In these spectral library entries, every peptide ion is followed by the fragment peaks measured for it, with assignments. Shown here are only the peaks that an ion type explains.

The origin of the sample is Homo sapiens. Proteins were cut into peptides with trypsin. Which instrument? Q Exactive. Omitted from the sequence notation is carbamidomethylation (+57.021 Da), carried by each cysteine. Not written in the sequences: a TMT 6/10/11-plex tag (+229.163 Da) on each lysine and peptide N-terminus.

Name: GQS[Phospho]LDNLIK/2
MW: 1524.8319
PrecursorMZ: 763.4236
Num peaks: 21
230.1698 100 intact tag
259.1965 6 a1
287.1910 22 b1
343.1602 4 internal LDN
376.2750 64 y1
387.2543 18 a2
415.2492 15 b2
484.2709 23 b3-H3PO4
489.3581 24 y2
597.3562 8 b4-H3PO4
602.4418 9 y3
699.4646 3 y4-NH3
712.3804 34 b5-H3PO4
714.4334 64 prec-H3PO4++
716.4849 27 y4
826.4229 25 b6-H3PO4
831.5134 7 y5
939.5065 18 b7-H3PO4
944.5973 6 y6
1013.6191 5 y7-H3PO4
1052.5918 10 b8-H3PO4
Probability correct: 0.99